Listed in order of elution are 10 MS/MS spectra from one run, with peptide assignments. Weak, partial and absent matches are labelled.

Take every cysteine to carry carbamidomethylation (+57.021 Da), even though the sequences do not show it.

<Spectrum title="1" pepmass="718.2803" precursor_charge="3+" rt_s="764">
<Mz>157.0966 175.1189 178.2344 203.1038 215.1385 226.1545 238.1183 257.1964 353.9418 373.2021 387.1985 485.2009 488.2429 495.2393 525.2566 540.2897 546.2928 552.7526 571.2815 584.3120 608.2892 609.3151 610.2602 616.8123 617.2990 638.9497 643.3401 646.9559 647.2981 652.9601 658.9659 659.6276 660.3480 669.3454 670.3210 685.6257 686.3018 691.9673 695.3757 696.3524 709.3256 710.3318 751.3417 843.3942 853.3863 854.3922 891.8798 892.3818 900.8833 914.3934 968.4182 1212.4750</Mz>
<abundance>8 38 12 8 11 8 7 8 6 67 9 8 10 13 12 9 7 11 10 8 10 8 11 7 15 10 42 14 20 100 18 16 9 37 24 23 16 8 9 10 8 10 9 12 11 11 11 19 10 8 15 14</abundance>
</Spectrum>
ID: ASVRGS(ph)S(ph)EDDEDTRTPDR
Estimated confidence: 0.50
Lower-ranked matches: AS(ph)VRGSS(ph)EDDEDTRTPDR 0.35; AS(ph)VRGS(ph)SEDDEDTRTPDR 0.05
Localization is not certain.
Fragment ions, taking the likeliest candidate:
- 175.1189: y(1) +R
- 387.1985: y(3) +PD
- 488.2429: y(4) +T
- 373.2021: y(6)(2+) +TR
- 495.2393: y(8)(2+) +ED
- 552.7526: y(9)(2+) +D
- 610.2602: y(10)(2+) +D
- 843.3942: y(7)-NH3
- 540.2897: b(6)-H3PO4
- 685.6257: precursor-H3PO4(3+)

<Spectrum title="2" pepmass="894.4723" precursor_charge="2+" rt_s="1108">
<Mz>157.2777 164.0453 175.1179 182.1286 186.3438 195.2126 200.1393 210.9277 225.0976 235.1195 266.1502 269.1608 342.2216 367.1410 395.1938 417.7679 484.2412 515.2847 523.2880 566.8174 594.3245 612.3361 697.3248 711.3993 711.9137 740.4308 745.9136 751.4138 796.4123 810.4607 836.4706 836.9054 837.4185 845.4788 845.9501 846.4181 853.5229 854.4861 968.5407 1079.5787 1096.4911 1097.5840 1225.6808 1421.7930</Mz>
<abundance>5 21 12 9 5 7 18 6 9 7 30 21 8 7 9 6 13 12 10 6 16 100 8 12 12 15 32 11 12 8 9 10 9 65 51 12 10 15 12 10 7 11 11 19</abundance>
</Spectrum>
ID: AKS(ph)PVKEDIKPPAEAK
Estimated confidence: 0.99
Lower-ranked matches: -
Calculated mass: 1786.9230 Da
Fragment ions:
- 515.2847: y(5)
- 612.3361: y(6) +P
- 740.4308: y(7) +K
- 853.5229: y(8) +I
- 968.5407: y(9) +D
- 1097.5840: y(10) +E
- 1225.6808: y(11) +K
- 1421.7930: y(13) +PV
- 711.3993: y(13)(2+)
- 200.1393: b(2) +AK
- 367.1410: b(3) +S(ph)
- 594.3245: y(6)-H2O
- 1079.5787: y(10)-H2O
- 745.9136: y(14)-H3PO4(2+)
- 182.1286: b(2)-H2O
- 269.1608: b(3)-H3PO4
- 845.4788: precursor-H3PO4(2+)
- 266.1502: int. PPA
- 395.1938: int. PPAE

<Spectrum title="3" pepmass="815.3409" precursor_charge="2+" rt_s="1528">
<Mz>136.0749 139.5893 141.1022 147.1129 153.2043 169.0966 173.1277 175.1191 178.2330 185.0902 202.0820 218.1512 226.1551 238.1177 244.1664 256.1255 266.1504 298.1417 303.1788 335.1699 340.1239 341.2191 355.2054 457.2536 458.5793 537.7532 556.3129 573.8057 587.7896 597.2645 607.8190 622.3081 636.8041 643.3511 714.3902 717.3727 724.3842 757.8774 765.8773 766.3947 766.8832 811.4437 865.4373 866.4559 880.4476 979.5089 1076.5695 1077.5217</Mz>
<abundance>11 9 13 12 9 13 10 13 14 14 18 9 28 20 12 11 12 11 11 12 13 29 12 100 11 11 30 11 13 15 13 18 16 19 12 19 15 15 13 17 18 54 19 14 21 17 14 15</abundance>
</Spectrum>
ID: NSSS(ph)PVS(ph)PASVPGQR
Estimated confidence: 0.75
Lower-ranked matches: NSS(ph)SPVS(ph)PASVPGQR 0.20
Localization is not certain.
Fragment ions, taking the likeliest candidate:
- 175.1191: y(1) +R
- 303.1788: y(2) +Q
- 457.2536: y(4) +PG
- 556.3129: y(5) +V
- 643.3511: y(6) +S
- 714.3902: y(7) +A
- 811.4437: y(8) +P
- 1077.5217: y(10) +VS(ph)
- 587.7896: y(11)(2+) +P
- 202.0820: b(2) +NS
- 1076.5695: y(11)-H3PO4

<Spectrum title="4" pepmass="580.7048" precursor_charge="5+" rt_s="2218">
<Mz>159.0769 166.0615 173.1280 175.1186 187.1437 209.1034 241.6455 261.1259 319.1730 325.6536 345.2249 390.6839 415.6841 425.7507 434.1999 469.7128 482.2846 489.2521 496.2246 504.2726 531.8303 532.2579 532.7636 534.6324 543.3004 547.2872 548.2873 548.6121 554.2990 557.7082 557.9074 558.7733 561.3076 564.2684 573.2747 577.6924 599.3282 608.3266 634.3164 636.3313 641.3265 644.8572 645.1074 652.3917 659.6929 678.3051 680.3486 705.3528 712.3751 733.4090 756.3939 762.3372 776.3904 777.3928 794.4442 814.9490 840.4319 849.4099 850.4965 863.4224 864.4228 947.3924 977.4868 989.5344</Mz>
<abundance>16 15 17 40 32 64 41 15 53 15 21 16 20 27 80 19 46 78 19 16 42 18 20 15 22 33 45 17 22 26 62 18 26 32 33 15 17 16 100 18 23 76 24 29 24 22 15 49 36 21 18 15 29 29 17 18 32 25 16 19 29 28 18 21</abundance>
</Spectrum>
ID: AHSAQIAKPIRPGHY(ph)PASSPTAVHAVR
Estimated confidence: 0.70
Lower-ranked matches: AHSAQIAKPIRPGHYPASS(ph)PTAVHAVR 0.05; AHS(ph)AQIAKPIRPGHYPASSPTAVHAVR 0.05
Localization is not certain.
Fragment ions, taking the likeliest candidate:
- 175.1186: y(1) +R
- 345.2249: y(3) +AV
- 482.2846: y(4) +H
- 241.6455: y(4)(2+)
- 652.3917: y(6) +AV
- 850.4965: y(8) +PT
- 425.7507: y(8)(2+)
- 209.1034: b(2) +AH
- 504.2726: y(10)-NH3(2+)

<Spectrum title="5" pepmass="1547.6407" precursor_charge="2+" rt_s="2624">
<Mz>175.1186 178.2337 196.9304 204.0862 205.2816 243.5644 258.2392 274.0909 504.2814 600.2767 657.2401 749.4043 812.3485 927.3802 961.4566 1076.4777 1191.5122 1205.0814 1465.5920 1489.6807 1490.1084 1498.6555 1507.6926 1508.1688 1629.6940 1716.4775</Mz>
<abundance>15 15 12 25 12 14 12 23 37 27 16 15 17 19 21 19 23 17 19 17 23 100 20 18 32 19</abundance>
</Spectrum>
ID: TS(ph)RGSEPDDAQLQPPEDDDVNEDTVER
Estimated confidence: 0.40
Lower-ranked matches: TSRGS(ph)EPDDAQLQPPEDDDVNEDTVER 0.35; T(ph)SRGSEPDDAQLQPPEDDDVNEDTVER 0.15
Localization is not certain.
Fragment ions, taking the likeliest candidate:
- 175.1186: y(1) +R
- 504.2814: y(4) +TVE
- 961.4566: y(8)
- 1076.4777: y(9) +D
- 1191.5122: y(10) +D
- 1629.6940: y(14)
- 1465.5920: b(13)
- 600.2767: b(6)-H3PO4
- 812.3485: b(8)-H3PO4
- 927.3802: b(9)-H3PO4
- 1498.6555: precursor-H3PO4(2+)

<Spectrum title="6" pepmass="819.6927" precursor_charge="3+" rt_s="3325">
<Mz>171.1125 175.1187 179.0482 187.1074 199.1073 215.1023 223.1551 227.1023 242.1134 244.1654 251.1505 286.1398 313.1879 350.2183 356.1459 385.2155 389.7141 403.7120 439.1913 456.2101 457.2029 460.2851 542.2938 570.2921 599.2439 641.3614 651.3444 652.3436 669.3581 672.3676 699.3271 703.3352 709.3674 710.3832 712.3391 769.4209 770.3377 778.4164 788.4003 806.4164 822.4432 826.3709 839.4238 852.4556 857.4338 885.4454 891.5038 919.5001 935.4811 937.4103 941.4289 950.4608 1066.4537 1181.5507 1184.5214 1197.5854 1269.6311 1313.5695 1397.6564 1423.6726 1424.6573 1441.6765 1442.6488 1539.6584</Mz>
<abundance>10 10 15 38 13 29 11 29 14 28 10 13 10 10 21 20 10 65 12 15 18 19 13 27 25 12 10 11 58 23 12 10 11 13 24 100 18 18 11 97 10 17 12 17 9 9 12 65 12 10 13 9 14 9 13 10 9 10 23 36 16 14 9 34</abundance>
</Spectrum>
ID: DVATS(ph)PISPTENNTT(ph)PPDALTR
Estimated confidence: 0.35
Lower-ranked matches: DVATSPIS(ph)PTENNTT(ph)PPDALTR 0.25; DVATS(ph)PIS(ph)PTENNTTPPDALTR 0.10
Localization is not certain.
Fragment ions, taking the likeliest candidate:
- 175.1187: y(1) +R
- 460.2851: y(4) +ALT
- 672.3676: y(6) +PD
- 769.4209: y(7) +P
- 385.2155: y(7)(2+)
- 215.1023: b(2) +DV
- 286.1398: b(3) +A
- 852.4556: y(8)-H3PO4
- 456.2101: b(5)-H3PO4
- 187.1074: a(2)

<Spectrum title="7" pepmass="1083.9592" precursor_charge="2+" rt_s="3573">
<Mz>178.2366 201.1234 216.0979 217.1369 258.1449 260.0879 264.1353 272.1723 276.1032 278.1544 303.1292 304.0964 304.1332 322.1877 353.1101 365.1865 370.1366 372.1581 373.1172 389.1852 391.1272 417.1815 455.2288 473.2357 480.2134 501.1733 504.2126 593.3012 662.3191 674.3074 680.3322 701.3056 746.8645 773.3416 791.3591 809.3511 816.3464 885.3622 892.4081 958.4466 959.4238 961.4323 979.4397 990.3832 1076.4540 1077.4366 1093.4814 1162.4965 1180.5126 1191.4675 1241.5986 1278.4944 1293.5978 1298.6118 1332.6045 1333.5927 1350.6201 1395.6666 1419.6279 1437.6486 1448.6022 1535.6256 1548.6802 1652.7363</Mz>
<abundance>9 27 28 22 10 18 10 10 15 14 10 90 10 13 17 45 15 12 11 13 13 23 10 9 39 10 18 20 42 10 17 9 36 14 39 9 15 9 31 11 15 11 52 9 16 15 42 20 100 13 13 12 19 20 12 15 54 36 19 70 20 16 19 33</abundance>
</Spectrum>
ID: GDMISQSGLSNSTES(ph)LDSMK
Estimated confidence: 0.65
Lower-ranked matches: GDMISQSGLSNST(ph)ESLDSMK 0.20
Localization is not certain.
Fragment ions, taking the likeliest candidate:
- 278.1544: y(2) +MK
- 365.1865: y(3) +S
- 480.2134: y(4) +D
- 593.3012: y(5) +L
- 990.3832: y(8) +TES(ph)
- 1077.4366: y(9) +S
- 1191.4675: y(10) +N
- 1278.4944: y(11) +S
- 1448.6022: y(13) +GL
- 1535.6256: y(14) +S
- 304.0964: b(3) +GDM
- 417.1815: b(4) +I
- 504.2126: b(5) +S
- 662.3191: y(6)-H3PO4
- 791.3591: y(7)-H3PO4
- 892.4081: y(8)-H3PO4
- 979.4397: y(9)-H3PO4
- 1093.4814: y(10)-H3PO4
- 1180.5126: y(11)-H3PO4
- 1293.5978: y(12)-H3PO4
- 1350.6201: y(13)-H3PO4
- 1437.6486: y(14)-H3PO4
- 1652.7363: y(16)-H3PO4
- 701.3056: b(7)-H2O
- 958.4466: b(10)-H2O
- 959.4238: b(10)-NH3
- 276.1032: a(3)
- 389.1852: a(4)
- 201.1234: int. IS
- 216.0979: int. SQ
- 258.1449: int. SGL
- 303.1292: int. SQS

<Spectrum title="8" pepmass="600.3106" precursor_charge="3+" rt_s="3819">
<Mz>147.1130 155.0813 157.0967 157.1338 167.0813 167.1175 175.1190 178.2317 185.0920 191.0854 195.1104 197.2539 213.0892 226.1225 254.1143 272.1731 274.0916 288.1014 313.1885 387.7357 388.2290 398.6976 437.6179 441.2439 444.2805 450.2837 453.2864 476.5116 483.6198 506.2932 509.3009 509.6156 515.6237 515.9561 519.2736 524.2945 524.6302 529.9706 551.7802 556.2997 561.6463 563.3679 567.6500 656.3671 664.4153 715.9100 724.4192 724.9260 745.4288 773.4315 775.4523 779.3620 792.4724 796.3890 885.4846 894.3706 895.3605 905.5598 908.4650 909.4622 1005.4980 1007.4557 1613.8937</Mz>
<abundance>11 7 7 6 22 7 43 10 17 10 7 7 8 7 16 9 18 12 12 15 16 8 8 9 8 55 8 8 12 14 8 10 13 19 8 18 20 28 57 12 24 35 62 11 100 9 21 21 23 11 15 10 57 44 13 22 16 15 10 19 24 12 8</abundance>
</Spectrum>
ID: (ac)-AAS(ph)PSKTEIQTIFKR
Estimated confidence: 0.98
Lower-ranked matches: -
Calculated mass: 1797.9026 Da
Fragment ions:
- 175.1190: y(1) +R
- 450.2837: y(3) +FK
- 563.3679: y(4) +I
- 664.4153: y(5) +T
- 792.4724: y(6) +Q
- 905.5598: y(7) +I
- 453.2864: y(7)(2+)
- 724.4192: y(12)(2+)
- 185.0920: b(2) +(ac)-AA
- 894.3706: b(8)
- 1007.4557: b(9) +I
- 775.4523: y(6)-NH3
- 387.7357: y(6)-H2O(2+)
- 388.2290: y(6)-NH3(2+)
- 444.2805: y(7)-H2O(2+)
- 715.9100: y(12)-NH3(2+)
- 167.0813: b(2)-H2O
- 254.1143: b(3)-H3PO4
- 796.3890: b(8)-H3PO4
- 398.6976: b(8)-H3PO4(2+)
- 909.4622: b(9)-H3PO4
- 519.2736: b(10)-H3PO4(2+)
- 157.0967: a(2)
- 567.6500: precursor-H3PO4(3+)
- 313.1885: int. PSK
- 656.3671: int. PSKTEI
- 724.9260: y(12)(2+) iso1

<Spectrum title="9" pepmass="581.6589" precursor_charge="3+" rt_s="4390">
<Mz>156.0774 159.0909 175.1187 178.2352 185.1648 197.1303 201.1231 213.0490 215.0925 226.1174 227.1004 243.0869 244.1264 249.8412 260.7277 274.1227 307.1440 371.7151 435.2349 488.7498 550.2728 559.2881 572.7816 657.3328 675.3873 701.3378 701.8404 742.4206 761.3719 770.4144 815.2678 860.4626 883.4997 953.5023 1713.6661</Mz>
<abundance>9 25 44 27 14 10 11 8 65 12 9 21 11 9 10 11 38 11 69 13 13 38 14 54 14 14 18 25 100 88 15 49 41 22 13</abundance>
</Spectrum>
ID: DLRSANILVGNGLICK
Estimated confidence: 0.90
Lower-ranked matches: -
Calculated mass: 1741.9509 Da
Fragment ions:
- 307.1440: y(2) +CK
- 860.4626: y(8)
- 657.3328: b(6)
- 770.4144: b(7) +I
- 883.4997: b(8) +L
- 201.1231: a(2)
- 742.4206: a(7)

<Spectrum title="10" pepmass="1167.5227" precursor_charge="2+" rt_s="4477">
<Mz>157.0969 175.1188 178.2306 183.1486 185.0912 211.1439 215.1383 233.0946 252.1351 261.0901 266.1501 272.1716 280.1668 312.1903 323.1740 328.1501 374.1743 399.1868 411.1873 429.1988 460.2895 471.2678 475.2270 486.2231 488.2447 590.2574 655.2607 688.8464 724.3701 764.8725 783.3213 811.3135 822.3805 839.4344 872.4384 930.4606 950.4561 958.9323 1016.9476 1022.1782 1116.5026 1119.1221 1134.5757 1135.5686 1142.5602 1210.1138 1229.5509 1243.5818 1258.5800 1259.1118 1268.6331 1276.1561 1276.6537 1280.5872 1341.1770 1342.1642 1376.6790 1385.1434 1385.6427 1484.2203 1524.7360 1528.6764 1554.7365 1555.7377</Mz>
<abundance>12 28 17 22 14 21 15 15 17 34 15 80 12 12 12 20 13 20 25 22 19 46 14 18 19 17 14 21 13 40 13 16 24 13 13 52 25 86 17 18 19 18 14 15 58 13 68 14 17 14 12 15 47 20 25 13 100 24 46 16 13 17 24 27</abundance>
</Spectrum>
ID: SPVDSPVPASMFAPEPSS(ph)PGAAR
Estimated confidence: 0.65
Lower-ranked matches: SPVDSPVPASMFAPEPS(ph)SPGAAR 0.20
Localization is not certain.
Fragment ions, taking the likeliest candidate:
- 175.1188: y(1) +R
- 471.2678: y(5)
- 185.0912: b(2) +SP
- 399.1868: b(4) +VD
- 486.2231: b(5) +S
- 724.3701: y(8)-H3PO4
- 1554.7365: y(16)-H3PO4
- 1016.9476: y(20)-H2O(2+)
- 266.1501: b(3)-H2O
- 157.0969: a(2)
- 1555.7377: y(16)-H3PO4 iso1

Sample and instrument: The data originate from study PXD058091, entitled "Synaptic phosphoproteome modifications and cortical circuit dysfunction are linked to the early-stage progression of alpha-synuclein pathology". Sample species: Mus musculus. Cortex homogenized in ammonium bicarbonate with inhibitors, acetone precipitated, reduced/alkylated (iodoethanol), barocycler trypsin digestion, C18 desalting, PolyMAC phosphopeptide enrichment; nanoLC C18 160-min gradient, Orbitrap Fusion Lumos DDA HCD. Experimental condition: strain: C57; material: sensorimotor cortex homogenate; treatment: monomeric alpha-synuclein (control); time: 3 months post-injection; extract: phosphopeptide enrichment (PolyMAC). Enzyme used for proteolysis: trypsin. MS2 spectra: HCD, acquired on Orbitrap Fusion Lumos.